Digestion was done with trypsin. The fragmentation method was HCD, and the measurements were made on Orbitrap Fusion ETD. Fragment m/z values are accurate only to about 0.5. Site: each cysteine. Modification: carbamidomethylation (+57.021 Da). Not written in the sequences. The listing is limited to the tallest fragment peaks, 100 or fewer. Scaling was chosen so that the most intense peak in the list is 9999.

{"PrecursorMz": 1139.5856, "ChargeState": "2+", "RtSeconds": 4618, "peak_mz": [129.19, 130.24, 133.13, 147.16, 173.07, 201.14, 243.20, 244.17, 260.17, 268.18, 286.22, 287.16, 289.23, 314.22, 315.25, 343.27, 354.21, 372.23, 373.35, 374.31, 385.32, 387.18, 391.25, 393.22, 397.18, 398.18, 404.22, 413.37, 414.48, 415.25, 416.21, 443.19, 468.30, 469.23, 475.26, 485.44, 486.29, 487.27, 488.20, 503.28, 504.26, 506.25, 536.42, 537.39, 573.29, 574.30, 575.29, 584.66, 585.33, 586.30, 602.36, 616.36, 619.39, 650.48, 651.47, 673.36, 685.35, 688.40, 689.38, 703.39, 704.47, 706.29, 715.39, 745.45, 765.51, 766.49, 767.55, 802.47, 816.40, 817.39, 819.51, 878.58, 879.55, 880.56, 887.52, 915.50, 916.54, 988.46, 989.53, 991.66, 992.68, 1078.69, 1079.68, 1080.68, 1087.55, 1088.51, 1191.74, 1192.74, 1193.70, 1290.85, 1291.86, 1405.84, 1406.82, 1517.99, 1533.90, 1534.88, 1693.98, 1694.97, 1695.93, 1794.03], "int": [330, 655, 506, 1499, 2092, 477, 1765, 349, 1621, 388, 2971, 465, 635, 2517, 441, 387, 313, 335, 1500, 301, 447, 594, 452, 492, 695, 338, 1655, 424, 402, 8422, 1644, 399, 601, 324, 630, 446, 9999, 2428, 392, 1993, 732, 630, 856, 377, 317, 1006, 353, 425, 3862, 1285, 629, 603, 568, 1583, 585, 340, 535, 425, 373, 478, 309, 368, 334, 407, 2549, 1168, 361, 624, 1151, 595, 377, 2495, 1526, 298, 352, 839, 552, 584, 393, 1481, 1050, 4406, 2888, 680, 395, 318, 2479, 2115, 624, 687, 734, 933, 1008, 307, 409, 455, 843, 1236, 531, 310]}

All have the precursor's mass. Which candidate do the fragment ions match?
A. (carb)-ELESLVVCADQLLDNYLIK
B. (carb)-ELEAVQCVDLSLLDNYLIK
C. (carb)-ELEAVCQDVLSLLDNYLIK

Option C, (carb)-ELEAVCQDVLSLLDNYLIK.

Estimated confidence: 0.90
Ion assignments: {"y1": 147.16, "y2": 260.17, "y3": 373.35, "y4": 536.42, "y5": 650.48, "y6": 765.51, "y7": 878.58, "y8": 991.66, "y9": 1078.69, "y10": 1191.74, "y11": 1290.85, "y12": 1405.84, "y13": 1533.90, "y14": 1693.98, "b1": 173.07, "b2": 286.22, "b3": 415.25, "b4": 486.29, "b5": 585.33, "b6": 745.45, "b8": 988.46, "b9": 1087.55, "y1-H2O": 129.19, "y1-NH3": 130.24, "y2-NH3": 243.20, "b2-H2O": 268.18, "b3-H2O": 397.18, "b4-H2O": 468.30, "a3": 387.18, "y3 isotope": 374.31, "b3 isotope": 416.21, "b4 isotope": 487.27, "y4 isotope": 537.39, "b5 isotope": 586.30, "y5 isotope": 651.47, "y6 isotope": 766.49, "y7 isotope": 879.55, "b8 isotope": 989.53, "y8 isotope": 992.68, "y9 isotope": 1079.68, "b9 isotope": 1088.51, "y10 isotope": 1192.74, "y12 isotope": 1406.82, "y13 isotope": 1534.88}